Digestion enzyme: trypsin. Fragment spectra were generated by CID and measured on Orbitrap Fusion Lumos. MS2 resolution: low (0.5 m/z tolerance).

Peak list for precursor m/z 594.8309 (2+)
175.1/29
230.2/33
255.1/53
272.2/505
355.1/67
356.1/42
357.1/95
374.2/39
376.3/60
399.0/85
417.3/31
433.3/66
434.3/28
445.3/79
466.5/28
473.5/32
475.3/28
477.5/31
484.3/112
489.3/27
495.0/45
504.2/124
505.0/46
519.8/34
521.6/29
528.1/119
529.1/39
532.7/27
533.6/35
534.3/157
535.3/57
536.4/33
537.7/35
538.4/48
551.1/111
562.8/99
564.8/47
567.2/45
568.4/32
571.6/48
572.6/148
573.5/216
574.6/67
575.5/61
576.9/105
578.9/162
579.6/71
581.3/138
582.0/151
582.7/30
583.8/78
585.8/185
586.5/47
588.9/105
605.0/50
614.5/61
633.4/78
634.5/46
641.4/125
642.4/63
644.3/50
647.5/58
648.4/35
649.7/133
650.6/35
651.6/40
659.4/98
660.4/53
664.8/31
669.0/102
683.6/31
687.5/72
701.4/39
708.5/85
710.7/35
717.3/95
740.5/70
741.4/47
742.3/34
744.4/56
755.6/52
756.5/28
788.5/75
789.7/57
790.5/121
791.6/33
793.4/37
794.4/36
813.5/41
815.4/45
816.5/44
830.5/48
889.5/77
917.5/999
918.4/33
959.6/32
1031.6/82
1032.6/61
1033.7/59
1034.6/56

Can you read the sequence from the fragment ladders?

The 2+ precursor ion, m/z 594.8309, has neutral mass 1187.647 Da.

y ladder, read from the C-terminal end, beginning with water plus a proton (19.018):
y1 175.1: +156.1 = R
y2 272.2: +97.1 = P
y? 647.5: +375.3 = a gap, left open
y? 744.4: +96.9 = P
y? 815.4: +71.0 = A
Remainder from the last y ion to MH+: 373.3 = perhaps G + S, after taking off the terminal +229.16 (order unknown)

Reading the b ions from the N-terminus, with a proton (1.007) as the start:
b2 374.2: +373.2 = perhaps G + S, after taking off the terminal +229.16 (order unknown)
b3 445.3: +71.1 = A
b5 641.4: +196.1 = perhaps P + V (order unknown)
b6 788.5: +147.1 = F
b7 917.5: +129.0 = E
Step from the last b ion to MH+ less water: 253.1 = perhaps P + R (order unknown)

Between the cleavages of b 641.4 and y 647.5, by the precursor mass: 99.2 = V

These singly charged ions give only part of the sequence: [gap 373.2]APVFEPR.

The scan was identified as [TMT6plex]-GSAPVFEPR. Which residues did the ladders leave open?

Gap 373.2 -> [TMT6plex]-GS (373.216)
Calculated mass 1187.650 Da; observed 1187.647 Da.

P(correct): 0.99
Explained peaks:
175.1,y1
272.2,y2
647.5,y5
744.4,y6
815.4,y7
374.2,b2
445.3,b3
641.4,b5
788.5,b6
917.5,b7
417.3,a3
585.8,prec-H2O++
642.4,b5 13C
918.4,b7 13C